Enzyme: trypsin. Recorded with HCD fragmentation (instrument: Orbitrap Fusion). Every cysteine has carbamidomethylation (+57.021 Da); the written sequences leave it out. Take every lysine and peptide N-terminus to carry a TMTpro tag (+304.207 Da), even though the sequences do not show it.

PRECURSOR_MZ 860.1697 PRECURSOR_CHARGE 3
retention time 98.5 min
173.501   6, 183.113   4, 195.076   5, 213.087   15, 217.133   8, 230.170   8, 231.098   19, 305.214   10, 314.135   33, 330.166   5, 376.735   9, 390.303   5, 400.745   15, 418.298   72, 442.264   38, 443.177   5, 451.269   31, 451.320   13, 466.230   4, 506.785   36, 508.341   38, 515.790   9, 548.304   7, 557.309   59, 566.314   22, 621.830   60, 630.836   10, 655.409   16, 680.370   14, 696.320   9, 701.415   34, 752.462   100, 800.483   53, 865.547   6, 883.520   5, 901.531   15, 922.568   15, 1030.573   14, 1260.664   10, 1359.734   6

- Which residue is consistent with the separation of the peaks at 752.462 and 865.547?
  The observed gap, 113.085, agrees with the residue mass of leucine or isoleucine (L/I), 113.084.

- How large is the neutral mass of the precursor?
  2577.487 Da, which is the difference m/z − 1.00728 multiplied by 3.

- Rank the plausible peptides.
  {"LPGEVTETEVIALGLPFGK": "very high"}

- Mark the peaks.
  213.09 -> int TE-H2O; 231.10 -> int TE; 305.21 -> tag ion; 330.17 -> int EVT; 376.74 -> y4++; 390.30 -> a1; 418.30 -> b1; 451.32 -> y1; 508.34 -> y2; 655.41 -> y3; 701.42 -> b4; 752.46 -> y4; 800.48 -> b5; 865.55 -> y5; 883.52 -> b6-H2O; 901.53 -> b6; 922.57 -> y6; 1030.57 -> b7; 1260.66 -> b9; 1359.73 -> b10

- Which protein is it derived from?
  Polypyrimidine tract-binding protein 2 (Ptbp2, Q66H20), residues 66 to 84.

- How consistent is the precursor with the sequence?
  m/z (calc) = 860.1711; error = -1.6 ppm.

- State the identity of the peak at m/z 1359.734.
  At m/z 1359.734 the ion is b10, which denotes the first 10 residues (LPGEVTETEV), charge 1+.

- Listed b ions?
  b1, b4, b5, b6, b7, b9 and b10.